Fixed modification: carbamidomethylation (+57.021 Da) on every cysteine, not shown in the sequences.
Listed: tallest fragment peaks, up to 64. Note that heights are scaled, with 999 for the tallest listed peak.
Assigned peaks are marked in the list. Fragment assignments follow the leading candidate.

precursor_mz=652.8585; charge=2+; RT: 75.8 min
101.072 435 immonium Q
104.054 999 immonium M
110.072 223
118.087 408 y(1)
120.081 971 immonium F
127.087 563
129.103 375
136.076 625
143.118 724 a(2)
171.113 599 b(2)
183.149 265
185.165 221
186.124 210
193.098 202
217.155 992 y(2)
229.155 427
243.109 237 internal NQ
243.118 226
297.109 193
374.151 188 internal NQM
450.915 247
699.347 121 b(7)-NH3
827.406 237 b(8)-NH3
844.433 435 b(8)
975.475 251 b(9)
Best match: AVFNGLNQMIVV
Match confidence: 90%
Modifications: none
Formula: C59H97N15O16S
Theoretical neutral mass: 1303.6958 Da
Precursor mass error: +5.1 ppm
Bond coverage: 5 of 11
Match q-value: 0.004
Protein's organism: Equus caballus

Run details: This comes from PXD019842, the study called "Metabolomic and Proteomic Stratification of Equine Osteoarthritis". The biological material was derived from Equus caballus. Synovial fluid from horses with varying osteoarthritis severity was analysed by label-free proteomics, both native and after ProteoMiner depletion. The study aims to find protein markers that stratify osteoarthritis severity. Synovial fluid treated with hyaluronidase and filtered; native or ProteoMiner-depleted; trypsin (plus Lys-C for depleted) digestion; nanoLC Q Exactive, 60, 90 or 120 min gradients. Conditions of this sample: material: synovial fluid; extract: ProteoMiner depleted. Peptides were produced with trypsin as the protease. Instrument: Q Exactive.